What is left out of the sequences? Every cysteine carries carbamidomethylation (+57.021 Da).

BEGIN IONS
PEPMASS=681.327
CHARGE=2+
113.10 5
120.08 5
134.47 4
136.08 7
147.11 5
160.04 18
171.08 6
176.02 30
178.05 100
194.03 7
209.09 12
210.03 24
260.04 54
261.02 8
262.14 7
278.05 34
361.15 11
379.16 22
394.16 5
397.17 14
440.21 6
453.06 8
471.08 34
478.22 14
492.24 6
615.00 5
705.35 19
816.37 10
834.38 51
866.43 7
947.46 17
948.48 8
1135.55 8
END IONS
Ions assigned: 147.11 is y1, 209.09 is b2-H2O, 262.14 is y2, 397.17 is b4-H2O, 478.22 is y4, 705.35 is y6, 816.37 is y7-H2O, 834.38 is y7, 866.43 is b8-H2O, 947.46 is y8, 1135.55 is y10
Rank 1: EPSTLENITDDK, probability 99%
Modified residues: none; Monoisotopic mass: 1360.6358 Da; Share of listed intensity explained: 29%; Bonds covered: 7 of 11; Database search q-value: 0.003; Taxon: Homo sapiens; Cleavage: one end was not made by the enzyme; Residues whose order the peaks leave open: E1-P2, S3-T4, N7-I8, T9-D10

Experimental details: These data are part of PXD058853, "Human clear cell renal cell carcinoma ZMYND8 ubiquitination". The biological source of the sample is Homo sapiens. The study asks how the ubiquitin ligase adaptor SPOP modifies ZMYND8 in clear cell renal cell carcinoma and drives mTOR inhibitor resistance. For this dataset, tagged ZMYND8 was co-expressed with ubiquitin and SPOP in 293T cells and immunopurified (anti-HA or anti-Flag) to map ubiquitination sites. Sample conditions: strain: HEK293T; material: cell lysate immunoprecipitate; genotype: overexpression of tagged ZMYND8, ubiquitin and SPOP. Digestion protease: trypsin. Which instrument? LTQ Orbitrap Elite. Peaks come from MaxQuant's processed lists, in which most multiply charged fragments are given as 1+.